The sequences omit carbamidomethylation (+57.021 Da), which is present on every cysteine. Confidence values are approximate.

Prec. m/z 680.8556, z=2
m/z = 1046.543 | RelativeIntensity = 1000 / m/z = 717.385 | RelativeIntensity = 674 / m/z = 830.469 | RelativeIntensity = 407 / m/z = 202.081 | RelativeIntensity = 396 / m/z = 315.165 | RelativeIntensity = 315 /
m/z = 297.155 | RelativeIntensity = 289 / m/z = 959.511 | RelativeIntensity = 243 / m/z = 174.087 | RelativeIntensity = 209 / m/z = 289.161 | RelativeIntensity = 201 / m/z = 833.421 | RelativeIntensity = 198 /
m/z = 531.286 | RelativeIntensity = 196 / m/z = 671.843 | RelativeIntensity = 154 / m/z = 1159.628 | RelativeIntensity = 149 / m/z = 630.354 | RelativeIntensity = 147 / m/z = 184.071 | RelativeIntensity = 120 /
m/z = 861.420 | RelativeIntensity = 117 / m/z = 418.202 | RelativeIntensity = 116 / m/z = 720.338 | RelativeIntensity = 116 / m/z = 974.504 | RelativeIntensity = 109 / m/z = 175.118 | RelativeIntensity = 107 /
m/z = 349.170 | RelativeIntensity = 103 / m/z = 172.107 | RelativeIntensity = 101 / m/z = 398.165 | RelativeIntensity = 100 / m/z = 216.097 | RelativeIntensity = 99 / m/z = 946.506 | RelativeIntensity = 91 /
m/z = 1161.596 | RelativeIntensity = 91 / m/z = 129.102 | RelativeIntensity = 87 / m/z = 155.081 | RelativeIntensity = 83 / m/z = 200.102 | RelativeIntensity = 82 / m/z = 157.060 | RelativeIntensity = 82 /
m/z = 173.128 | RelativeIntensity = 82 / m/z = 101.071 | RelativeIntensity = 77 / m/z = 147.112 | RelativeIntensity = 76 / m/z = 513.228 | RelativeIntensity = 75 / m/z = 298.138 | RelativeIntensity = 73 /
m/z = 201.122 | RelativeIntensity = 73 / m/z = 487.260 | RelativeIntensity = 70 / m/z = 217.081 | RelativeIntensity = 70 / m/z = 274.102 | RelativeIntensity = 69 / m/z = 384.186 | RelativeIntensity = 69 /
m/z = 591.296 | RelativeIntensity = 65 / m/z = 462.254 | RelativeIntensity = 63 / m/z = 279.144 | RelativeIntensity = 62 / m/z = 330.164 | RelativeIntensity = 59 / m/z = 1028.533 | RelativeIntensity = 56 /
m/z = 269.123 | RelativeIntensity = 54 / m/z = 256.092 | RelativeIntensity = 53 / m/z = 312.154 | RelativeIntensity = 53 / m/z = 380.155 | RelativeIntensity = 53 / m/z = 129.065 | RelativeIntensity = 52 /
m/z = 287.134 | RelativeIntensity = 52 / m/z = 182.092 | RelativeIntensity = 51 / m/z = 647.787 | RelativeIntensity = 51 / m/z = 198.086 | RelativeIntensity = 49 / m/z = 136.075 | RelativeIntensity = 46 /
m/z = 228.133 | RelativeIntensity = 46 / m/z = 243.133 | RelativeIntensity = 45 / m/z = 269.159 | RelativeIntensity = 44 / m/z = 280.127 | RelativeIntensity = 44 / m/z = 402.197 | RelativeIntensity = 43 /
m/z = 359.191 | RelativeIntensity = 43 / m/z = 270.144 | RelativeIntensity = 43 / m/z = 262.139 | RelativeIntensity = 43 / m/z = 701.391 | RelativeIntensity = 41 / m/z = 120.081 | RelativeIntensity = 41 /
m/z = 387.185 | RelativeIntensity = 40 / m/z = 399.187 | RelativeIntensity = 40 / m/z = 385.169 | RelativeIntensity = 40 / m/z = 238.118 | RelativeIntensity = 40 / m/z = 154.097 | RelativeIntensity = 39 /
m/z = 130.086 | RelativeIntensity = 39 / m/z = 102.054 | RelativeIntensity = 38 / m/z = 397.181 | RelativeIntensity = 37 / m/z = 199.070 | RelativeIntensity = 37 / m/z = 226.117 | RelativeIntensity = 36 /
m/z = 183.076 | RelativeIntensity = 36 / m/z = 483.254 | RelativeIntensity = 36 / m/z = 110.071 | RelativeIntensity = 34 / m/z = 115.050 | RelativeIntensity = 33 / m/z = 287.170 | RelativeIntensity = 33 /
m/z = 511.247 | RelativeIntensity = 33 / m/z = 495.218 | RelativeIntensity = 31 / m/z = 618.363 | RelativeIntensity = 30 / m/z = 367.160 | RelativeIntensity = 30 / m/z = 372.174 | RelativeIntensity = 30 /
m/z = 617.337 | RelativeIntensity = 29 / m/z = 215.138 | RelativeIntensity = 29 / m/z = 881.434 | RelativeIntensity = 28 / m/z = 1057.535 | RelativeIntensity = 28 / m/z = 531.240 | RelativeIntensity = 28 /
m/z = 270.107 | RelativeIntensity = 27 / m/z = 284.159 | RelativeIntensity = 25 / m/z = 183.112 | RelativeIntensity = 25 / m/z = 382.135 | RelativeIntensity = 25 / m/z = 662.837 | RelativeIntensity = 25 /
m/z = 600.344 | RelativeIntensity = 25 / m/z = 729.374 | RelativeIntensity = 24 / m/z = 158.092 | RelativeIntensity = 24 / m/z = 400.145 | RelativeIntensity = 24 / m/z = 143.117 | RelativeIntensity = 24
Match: NSISEISVLEGGR (99%)
Formula: C56H97N17O22; Explained intensity: 62%; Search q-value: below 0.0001; Organism: Sparus aurata; Observed mass: 1359.697 Da; Stretches of unproven order: N1-S2
Peak labels: Imm-E = 102.054; int(GG) = 115.050; y(1)-NH3 = 158.092; int(SI-CO) = 173.128; a(2) = 174.087; y(1) = 175.118; int(SI-H2O) = 183.112; b(2)-H2O = 184.071; int(SE-H2O) = 199.070; int(SI) = 201.122; b(2) = 202.081; int(EI-CO) = 215.138; int(SE) = 217.081; int(EI) = 243.133; a(3) = 287.170; y(3) = 289.161; b(3)-H2O = 297.155; b(3)-NH3 = 298.138; int(ISE-H2O) = 312.154; b(3) = 315.165; int(ISE) = 330.164; b(4)-H2O = 384.186; b(4)-NH3 = 385.169; b(4) = 402.197; y(4) = 418.202; b(5)-H2O = 513.228; b(5) = 531.240; y(5) = 531.286; y(6) = 630.354; p-H2O++ = 671.843; y(7) = 717.385; y(8) = 830.469; y(9) = 959.511; y(10)-H2O = 1028.533; y(10) = 1046.543; y(11) = 1159.628

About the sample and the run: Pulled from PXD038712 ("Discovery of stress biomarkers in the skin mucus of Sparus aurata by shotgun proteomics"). Species sampled: Sparus aurata. Sample details: material: skin mucus; treatment: repeated net-handling. The digestion used trypsin. Instrument: Q Exactive.